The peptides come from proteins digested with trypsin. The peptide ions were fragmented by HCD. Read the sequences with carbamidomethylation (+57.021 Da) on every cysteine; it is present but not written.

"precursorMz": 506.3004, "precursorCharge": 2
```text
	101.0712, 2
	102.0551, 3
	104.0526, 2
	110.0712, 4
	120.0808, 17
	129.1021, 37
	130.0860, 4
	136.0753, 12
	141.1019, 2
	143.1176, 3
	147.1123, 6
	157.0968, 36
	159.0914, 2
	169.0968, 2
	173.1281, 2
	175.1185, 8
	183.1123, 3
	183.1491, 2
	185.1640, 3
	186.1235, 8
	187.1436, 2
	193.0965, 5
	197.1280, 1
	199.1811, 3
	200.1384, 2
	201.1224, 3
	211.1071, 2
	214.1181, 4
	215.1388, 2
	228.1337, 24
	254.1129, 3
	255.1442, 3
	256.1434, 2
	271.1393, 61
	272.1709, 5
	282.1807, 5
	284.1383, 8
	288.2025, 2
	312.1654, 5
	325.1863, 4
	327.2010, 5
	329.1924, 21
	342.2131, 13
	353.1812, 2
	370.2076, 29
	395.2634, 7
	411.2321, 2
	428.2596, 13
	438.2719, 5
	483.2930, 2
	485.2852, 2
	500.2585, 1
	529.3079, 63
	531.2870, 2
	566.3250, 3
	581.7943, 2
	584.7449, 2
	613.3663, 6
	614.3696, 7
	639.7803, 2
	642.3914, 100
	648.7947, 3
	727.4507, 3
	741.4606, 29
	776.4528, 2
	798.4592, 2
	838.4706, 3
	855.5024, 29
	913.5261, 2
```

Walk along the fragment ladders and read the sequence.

Since the precursor at m/z 506.3004 has charge 2+, its neutral mass is 1010.586 Da.

Starting from water plus a proton (19.018), the y series reads from the C-terminus:
y1 175.1185: +156.1007 = R
y2 272.1709: +97.0524 = P
y3 329.1924: +57.0215 = G
y4 428.2596: +99.0672 = V
y5 529.3079: +101.0483 = T
y6 642.3914: +113.0835 = L/I
y7 741.4606: +99.0692 = V
y8 855.5024: +114.0418 = N
MH+ - last y ion: 156.09 = a mass that would fit R, or G + V

Reading the b ions from the N-terminus, with a proton (1.007) as the start:
b 157.0968: +156.0895 = a mass that would fit R, or G + V
b 271.1393: +114.0425 = N
b 370.2076: +99.0683 = V
b 483.2930: +113.0854 = L/I

What the steps support is [156.0895]NVLTVGPR; they leave the rest open. L = Leu or Ile.

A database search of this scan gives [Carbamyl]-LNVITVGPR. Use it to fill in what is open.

The gap of 156.0895 is [Carbamyl]-L, calculated 156.090.
Its calculated mass is 1010.587 Da, and the precursor gives 1010.586.

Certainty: 0.99
Assignments:
175.1185  y1
272.1709  y2
329.1924  y3
428.2596  y4
529.3079  y5
642.3914  y6
741.4606  y7
855.5024  y8
157.0968  b1
271.1393  b2
370.2076  b3
483.2930  b4
255.1442  y2-NH3
312.1654  y3-NH3
411.2321  y4-NH3
838.4706  y8-NH3
254.1129  b2-NH3
353.1812  b3-NH3
566.3250  b5-H2O
129.1021  a1
342.2131  a3
173.1281  int. TV-CO
183.1123  int. TV-H2O
186.1235  int. NV-CO
187.1436  int. IT-CO
197.1280  int. IT-H2O
201.1224  int. TV
214.1181  int. NV
215.1388  int. IT
327.2010  int. NVI